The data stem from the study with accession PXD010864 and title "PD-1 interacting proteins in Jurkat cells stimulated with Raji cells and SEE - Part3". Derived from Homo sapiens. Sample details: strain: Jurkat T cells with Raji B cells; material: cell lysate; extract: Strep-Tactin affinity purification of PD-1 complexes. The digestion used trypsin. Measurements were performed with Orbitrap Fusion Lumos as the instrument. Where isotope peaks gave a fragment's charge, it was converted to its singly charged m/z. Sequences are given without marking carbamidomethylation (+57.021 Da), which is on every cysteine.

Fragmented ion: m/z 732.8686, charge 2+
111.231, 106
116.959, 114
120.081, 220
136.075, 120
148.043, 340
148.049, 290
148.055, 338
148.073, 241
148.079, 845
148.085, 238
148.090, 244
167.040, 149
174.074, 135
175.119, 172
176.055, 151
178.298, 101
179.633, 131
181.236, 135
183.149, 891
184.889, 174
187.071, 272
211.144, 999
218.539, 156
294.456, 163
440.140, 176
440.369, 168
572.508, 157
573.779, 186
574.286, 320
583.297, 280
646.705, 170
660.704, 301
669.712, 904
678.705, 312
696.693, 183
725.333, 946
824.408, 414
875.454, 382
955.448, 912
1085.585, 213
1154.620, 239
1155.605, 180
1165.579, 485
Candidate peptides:
#1 EGLPLMVFANW[+31.9898]R 0.85
PTMs: dioxidation on W11; Formula: C67H101N17O18S; Precursor mass error: -0.3 ppm; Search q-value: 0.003; Source protein: Acetyl-CoA carboxylase 1 (ACACA, Q13085); Measured neutral mass: 1463.723 Da
Peak assignments: 120.081: Imm-F; 175.119: y1; 187.071: b2; 583.297: y9 2+; 725.333: y5; 824.408: y6; 955.448: y7; 1165.579: y9